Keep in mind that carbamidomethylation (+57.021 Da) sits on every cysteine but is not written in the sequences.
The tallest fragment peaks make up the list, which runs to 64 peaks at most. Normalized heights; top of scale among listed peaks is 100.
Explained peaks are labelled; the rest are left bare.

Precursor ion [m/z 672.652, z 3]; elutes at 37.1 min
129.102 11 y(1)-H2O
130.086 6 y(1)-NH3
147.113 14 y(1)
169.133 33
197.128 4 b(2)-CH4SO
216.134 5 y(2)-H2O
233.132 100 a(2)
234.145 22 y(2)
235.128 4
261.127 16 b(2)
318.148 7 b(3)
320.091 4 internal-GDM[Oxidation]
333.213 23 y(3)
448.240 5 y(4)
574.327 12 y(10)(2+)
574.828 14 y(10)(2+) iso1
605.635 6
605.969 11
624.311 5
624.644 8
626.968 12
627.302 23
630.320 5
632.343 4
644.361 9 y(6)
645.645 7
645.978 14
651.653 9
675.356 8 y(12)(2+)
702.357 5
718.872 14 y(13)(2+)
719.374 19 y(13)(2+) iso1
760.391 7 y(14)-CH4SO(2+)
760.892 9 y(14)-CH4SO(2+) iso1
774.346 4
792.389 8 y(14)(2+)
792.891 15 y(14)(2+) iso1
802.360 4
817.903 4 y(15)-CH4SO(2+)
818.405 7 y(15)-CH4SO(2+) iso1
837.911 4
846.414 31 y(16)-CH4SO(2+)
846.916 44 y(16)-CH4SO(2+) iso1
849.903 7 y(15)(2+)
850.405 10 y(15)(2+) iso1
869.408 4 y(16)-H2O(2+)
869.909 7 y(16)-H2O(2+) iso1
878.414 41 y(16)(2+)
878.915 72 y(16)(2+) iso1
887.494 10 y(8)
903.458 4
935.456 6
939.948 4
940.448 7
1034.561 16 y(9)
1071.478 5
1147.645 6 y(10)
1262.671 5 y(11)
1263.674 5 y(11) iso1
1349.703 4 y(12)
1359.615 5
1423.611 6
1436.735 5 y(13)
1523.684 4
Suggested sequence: M[Oxidation]IGDM[Oxidation]SSDIFSRPVDVSK
Chance of being right: 0.99
Chemical formula: C84H138N22O31S2 | Share of listed intensity explained: 75% | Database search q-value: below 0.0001 | Source protein: Phosphoserine aminotransferase (serC, A0A2D3L5L3) | Residues: 163-180 | Measured neutral mass: 2014.934 Da | Order taken from the database: M1-I2, S11-R12, P13-V14

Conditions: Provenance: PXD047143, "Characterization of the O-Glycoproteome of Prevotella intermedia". Sample from Prevotella intermedia ATCC 25611 = DSM 20706. Recorded for this sample: strain: ATCC 25611. The digestion used trypsin. Instrument | Orbitrap Fusion Lumos.